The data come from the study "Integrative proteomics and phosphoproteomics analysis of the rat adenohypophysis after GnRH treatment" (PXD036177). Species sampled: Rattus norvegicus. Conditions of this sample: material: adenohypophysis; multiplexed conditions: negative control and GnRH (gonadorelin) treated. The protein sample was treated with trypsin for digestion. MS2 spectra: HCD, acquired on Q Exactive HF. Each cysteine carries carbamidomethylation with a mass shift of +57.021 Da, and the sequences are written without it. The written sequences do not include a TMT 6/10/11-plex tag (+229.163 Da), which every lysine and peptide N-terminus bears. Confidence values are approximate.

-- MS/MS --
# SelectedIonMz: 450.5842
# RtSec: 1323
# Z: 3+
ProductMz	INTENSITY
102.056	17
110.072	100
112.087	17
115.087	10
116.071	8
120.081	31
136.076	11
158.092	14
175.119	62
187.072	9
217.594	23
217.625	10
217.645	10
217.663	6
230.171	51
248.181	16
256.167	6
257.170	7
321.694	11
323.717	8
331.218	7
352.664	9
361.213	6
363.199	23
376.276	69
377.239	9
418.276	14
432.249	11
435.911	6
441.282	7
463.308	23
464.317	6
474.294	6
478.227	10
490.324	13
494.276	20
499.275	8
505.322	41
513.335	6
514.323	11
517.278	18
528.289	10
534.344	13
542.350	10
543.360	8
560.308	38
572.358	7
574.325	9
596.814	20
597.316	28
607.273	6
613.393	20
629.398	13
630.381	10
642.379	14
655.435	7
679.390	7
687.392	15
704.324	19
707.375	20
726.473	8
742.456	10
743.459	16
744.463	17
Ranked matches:
1. FLRPEDSTR, probability 0.99
Modified residues: only the fixed ones
Molecular formula: C56[13C]4H97N16[15N]O18
Calculated monoisotopic mass: 1348.7302 Da
Share of listed intensity explained: 30%
Backbone bonds with an ion: 7 of 8
Order not shown by the fragments: S7-T8
Fragment matches: 102.056 [imm. E], 112.087 [imm. R-NH3], 120.081 [imm. F], 158.092 [y1-NH3], 175.119 [y1], 230.171 [tag ion], 323.717 [b3(2+)], 352.664 [y6(2+)], 363.199 [y3], 377.239 [b1], 478.227 [y4], 490.324 [b2], 494.276 [b6(2+)], 607.273 [y5], 629.398 [b3-NH3], 704.324 [y6]